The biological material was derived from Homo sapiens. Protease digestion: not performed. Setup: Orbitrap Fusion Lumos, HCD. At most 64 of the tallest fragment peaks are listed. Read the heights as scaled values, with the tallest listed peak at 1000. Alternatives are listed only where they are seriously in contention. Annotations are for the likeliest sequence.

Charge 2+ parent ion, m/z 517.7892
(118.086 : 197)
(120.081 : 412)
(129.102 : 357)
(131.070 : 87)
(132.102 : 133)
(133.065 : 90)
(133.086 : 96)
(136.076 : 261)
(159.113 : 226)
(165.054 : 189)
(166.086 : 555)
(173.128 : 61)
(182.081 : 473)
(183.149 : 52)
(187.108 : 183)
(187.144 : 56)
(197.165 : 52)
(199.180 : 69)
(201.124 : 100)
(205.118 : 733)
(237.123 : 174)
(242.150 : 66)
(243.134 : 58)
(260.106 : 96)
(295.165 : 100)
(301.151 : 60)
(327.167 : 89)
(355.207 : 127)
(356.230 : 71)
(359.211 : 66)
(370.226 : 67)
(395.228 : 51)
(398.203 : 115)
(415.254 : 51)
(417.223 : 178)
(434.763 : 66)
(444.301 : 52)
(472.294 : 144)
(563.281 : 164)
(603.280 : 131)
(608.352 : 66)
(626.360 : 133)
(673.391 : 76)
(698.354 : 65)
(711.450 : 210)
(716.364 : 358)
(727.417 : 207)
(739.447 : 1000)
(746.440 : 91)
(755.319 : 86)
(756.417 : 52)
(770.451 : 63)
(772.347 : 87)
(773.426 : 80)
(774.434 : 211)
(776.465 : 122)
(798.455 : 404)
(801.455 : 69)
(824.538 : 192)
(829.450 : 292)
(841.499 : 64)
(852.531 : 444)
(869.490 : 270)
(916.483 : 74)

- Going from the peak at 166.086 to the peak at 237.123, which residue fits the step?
  A residue mass of 71.037, that of alanine (A), matches the observed gap of 71.037.

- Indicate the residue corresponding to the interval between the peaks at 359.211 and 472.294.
  It works out to 113.083, which fits leucine or isoleucine (L/I) (residue mass 113.084).

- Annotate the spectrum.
  y1 +F (166.086), y2 +A (237.123), y6 (563.281), b3 +KVM (359.211), b4 +L (472.294), b7 +PTG (727.417), b8 +A (798.455), b9 +A (869.490), b7-H2O++ (355.207), a4 (444.301), a9 (841.499), int. TGAA (301.151), int. PTGA (327.167), int. PTGAA (398.203), immonium F (120.081)

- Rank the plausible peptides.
  KVMLPTGAAF, secure, 99%

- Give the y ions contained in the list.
  y1, y2 and y6.